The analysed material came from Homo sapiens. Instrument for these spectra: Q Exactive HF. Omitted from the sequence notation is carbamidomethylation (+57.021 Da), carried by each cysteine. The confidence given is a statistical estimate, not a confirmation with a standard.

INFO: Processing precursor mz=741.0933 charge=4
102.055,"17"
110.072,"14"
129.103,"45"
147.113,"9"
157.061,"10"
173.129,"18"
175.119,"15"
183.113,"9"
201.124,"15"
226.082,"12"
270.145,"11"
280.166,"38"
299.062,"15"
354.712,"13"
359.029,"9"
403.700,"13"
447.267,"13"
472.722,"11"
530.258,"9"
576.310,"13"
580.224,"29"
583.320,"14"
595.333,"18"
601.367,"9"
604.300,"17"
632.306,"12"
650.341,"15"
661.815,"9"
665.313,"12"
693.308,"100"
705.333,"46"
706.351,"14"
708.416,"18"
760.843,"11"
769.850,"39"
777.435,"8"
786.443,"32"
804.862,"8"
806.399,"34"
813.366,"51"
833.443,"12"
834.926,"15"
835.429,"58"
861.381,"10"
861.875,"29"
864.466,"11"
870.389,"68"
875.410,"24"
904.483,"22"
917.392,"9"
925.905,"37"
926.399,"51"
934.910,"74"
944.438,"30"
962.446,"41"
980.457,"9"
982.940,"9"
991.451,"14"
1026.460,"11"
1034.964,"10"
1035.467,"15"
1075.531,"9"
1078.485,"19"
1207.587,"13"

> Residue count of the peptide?
A total of 27 residues.

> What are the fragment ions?
y1 at 147.113, y4 at 447.267, y5 at 576.310, y7 at 833.443, y8 at 904.483, y11 at 1207.587, y11^2+ at 604.300, y12^2+ at 661.815, y14^2+ at 769.850, y15^2+ at 813.366, y16^2+ at 870.389, y17^2+ at 934.910, y18^2+ at 991.451, y19^2+ at 1034.964, y20^2+ at 1078.485, b5 at 580.224, b6 at 693.308, b7 at 806.399, b7^2+ at 403.700, b9 at 980.457, y1-18 at 129.103, y14-18^2+ at 760.843, y16-18^2+ at 861.381, y16-17^2+ at 861.875, y17-18^2+ at 925.905, y17-17^2+ at 926.399, y18-17^2+ at 982.940, y19-17^2+ at 1026.460, b6-98 at 595.333, b7-98 at 708.416, b7-98^2+ at 354.712, b8-18 at 875.410, b9-18 at 962.446, b10-18 at 1075.531, a6 at 665.313, internal LS-28 at 173.129, internal LS-18 at 183.113, internal LS at 201.124, imm. E at 102.055, y19^2+ isotope at 1035.467

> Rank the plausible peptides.
RAS(+79.97)QGLLSSIENSESDSSEAKEEGSRK (0.99)

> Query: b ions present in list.
b5, b6, b7 and b9.